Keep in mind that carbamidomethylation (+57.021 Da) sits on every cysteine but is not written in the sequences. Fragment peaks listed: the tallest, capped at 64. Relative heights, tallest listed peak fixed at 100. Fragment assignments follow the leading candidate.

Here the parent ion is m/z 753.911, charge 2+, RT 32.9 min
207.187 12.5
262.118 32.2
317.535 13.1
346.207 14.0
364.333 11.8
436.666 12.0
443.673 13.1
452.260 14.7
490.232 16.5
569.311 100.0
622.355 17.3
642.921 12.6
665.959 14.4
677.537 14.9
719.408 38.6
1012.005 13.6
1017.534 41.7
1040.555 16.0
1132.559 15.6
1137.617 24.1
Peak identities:
ion	m/z
y_11(2+)	569.311
b_11	1017.534
y_11	1137.617
y_10	1040.555
Ranked matches:
  GKPSPPGDPLATIEK (confidence 60%)
Measured neutral mass: 1505.807 Da
Probably co-isolated: FNIDPSNPPPPSPK (2+, m/z 753.88): b_2 262.118, b_4 490.232, y_6 622.355, y_7 719.408, y_11 1132.559

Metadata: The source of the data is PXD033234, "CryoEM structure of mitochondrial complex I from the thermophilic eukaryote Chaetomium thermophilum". Source species: Thermochaetoides thermophila. Sample conditions: material: purified mitochondrial complex I. Enzyme used for proteolysis: trypsin. Recorded with HCD fragmentation (instrument: Orbitrap Fusion Lumos).